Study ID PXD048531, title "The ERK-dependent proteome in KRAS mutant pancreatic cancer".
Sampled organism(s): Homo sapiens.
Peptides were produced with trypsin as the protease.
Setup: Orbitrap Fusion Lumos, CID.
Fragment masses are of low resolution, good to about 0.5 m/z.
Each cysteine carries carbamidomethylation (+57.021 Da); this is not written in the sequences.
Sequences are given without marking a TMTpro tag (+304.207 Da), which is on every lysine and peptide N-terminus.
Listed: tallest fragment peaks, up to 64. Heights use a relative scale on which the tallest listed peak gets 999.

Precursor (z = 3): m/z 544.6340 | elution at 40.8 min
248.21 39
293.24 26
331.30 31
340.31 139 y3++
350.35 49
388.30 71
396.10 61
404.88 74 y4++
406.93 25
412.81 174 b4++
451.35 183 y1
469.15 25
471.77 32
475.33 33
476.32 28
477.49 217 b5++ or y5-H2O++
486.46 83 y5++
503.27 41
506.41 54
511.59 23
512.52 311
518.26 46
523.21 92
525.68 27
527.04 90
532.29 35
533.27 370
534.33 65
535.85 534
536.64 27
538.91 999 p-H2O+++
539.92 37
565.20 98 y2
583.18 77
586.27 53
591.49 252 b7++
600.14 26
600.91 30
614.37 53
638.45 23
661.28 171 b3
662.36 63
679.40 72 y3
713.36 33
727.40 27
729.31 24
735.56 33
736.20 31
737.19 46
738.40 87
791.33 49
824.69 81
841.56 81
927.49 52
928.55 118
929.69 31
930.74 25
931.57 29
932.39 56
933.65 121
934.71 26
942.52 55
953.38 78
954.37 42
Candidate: ENIYENNK
Estimated probability: 99%
PTMs: only the fixed ones | Calculated monoisotopic mass: 1630.8812 Da | Mass error: -0.6 ppm | Matched intensity: 40% | Bonds covered: 5 of 7 | From protein: MICAL-like protein 2 (MICALL2, Q8IY33) | Position in protein: 56-63 | Taxon: Homo sapiens | Residues the ladder does not order: E1-I3